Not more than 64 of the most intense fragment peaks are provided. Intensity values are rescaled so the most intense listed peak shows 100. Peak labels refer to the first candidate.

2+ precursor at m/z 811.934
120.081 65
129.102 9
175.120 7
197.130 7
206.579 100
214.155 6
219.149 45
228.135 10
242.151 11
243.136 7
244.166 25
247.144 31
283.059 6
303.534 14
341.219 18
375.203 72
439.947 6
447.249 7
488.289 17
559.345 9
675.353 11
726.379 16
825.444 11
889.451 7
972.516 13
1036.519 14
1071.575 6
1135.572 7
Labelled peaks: {"y2": 244.166, "y6": 675.353, "y8": 889.451, "y9": 1036.519, "y10": 1135.572, "b2": 247.144, "b3": 375.203, "b4": 488.289, "y1-18": 129.102, "y7-64": 726.379, "y8-64": 825.444, "y9-64": 972.516, "a2": 219.149, "internal QL-28": 214.155, "internal VQ": 228.135, "internal QL": 242.151, "internal VQL": 341.219, "F immonium": 120.081}
Peptide: FVQLVFVDINGM[+15.9949]PK
Est. probability: 0.99
Could also be: none
Modified residues: oxidation on M12
Chemical formula: C76H119N17O20S
Theoretical neutral mass: 1621.8538 Da
Explained intensity: 70%
Cleavages seen: 7 of 13
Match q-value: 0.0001
Protein: Glutamine synthetase (glnA, Q05907)
Protein positions: 16-29
Organism: Pyrococcus furiosus
Observed mass: 1621.853 Da

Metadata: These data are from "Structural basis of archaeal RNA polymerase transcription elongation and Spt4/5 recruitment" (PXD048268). The sample comes from Pyrococcus furiosus. Conditions of this sample: material: His-tag affinity eluate from cell lysate; genotype: His-tagged rpoD (RNA polymerase subunit D); treatment: pulldown bait: His-tagged RNA polymerase; time: 12 hours growth; medium: half-strength SME with yeast extract, peptone, pyruvate; setting: 95 °C, anaerobic. Digestion: trypsin. MS instrument: Q Exactive HF.